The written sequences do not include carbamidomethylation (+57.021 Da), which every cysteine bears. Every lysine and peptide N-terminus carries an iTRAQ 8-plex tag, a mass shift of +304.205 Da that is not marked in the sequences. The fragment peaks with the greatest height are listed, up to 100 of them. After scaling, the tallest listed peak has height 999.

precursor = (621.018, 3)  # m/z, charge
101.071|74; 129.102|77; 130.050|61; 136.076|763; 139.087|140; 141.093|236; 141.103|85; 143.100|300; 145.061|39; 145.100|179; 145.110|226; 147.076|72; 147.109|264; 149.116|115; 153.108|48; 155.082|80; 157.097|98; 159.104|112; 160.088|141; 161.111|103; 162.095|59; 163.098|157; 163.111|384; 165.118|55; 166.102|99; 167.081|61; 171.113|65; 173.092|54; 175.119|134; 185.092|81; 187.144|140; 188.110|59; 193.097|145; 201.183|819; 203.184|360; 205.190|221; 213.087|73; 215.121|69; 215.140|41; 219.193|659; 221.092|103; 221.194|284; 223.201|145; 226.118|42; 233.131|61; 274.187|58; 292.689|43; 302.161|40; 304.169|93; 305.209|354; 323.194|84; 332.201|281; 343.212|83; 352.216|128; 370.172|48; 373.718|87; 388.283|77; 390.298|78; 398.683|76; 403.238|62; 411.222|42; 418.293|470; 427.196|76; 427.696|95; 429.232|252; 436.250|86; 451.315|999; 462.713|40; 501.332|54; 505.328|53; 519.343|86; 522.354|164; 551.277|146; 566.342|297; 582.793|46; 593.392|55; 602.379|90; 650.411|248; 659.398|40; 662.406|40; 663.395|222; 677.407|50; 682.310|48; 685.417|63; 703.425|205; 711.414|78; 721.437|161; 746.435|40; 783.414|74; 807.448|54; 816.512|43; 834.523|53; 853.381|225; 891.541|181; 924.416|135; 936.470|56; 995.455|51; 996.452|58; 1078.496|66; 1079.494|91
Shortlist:
  ITTTIGYGSPN[+0.9840]K, 99%
Elemental formula: C69[13C]14H137N19[15N]2O26
Share of listed intensity explained: 30%
Protein: Transketolase (MAE_14970, B0JUD1)
Species: Microcystis aeruginosa
Order not shown by the fragments: G8-S9
Interpreted peaks:
451.315 y1
136.076 immonium Y
418.293 b1
305.209 cleaved tag
566.342 y2
332.201 y3^2
663.395 y3
703.425 b4-H2O
891.541 b6
721.437 b4
602.379 b3-H2O
519.343 b2
390.298 a1
807.448 y5
501.332 b2-H2O
834.523 b5
816.512 b5-H2O

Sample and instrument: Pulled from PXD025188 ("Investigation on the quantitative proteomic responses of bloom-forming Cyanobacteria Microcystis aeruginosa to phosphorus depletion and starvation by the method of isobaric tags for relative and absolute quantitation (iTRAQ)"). Sample from Microcystis aeruginosa. The study asks how phosphorus limitation changes the proteome of the bloom-forming cyanobacterium Microcystis aeruginosa FACHB-905 and its microcystin production. Cultures were grown for 7 days at 5.4, 0.054 or 0 mg/L phosphorus, and biological replicates were combined in one 8-plex iTRAQ experiment. The runs are the 15 SCX fractions of that single labelled mixture. Sample details: strain: FACHB-905; material: cells; medium: BG-11 with varied phosphorus; time: 7 days; mixed conditions: phosphorus 5.4 mg/L (2 replicates), 0.054 mg/L (3 replicates), 0 mg/L (3 replicates); fraction: SCX fraction 6. The peptides come from proteins digested with trypsin. The spectra come from Q Exactive HF, and fragmentation was by HCD.